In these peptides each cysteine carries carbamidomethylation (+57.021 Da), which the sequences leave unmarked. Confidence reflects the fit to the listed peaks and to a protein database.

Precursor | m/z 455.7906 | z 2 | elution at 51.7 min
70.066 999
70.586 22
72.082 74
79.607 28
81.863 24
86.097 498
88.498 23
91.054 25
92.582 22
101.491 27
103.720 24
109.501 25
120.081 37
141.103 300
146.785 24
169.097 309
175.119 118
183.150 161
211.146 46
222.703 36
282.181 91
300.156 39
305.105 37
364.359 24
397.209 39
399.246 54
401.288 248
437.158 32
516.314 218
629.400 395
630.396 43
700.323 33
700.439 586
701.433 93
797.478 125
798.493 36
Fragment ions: y1 +R at 175.12; y3 +IL at 401.29; y4 +D at 516.31; y5 +L at 629.40; y6 +A at 700.44; y7 +P at 797.48; y7++ at 399.25; b2 +LP at 211.15; b3 +A at 282.18; a2 at 183.15; int PA-CO at 141.10; int PA at 169.10; int ALD at 300.16; int PALD at 397.21; immonium P at 70.07; immonium L/I at 86.10
Ranked matches:
* LPALDILR (confidence 99%)
Matched intensity: 86%
Bonds covered: 6 of 7
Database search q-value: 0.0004
Source protein: Uncharacterized protein (SMACR_01567, A0A8S9A1I9)
Species: Sordaria macrospora
Measured neutral mass: 909.567 Da
Residues whose order the peaks leave open: none

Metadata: The sample under study is from Sordaria macrospora. Recorded for this sample: genotype: wild type; medium: SWG medium. Enzymatic digestion was performed using trypsin. Instrument and fragmentation method: Q Exactive HF, HCD.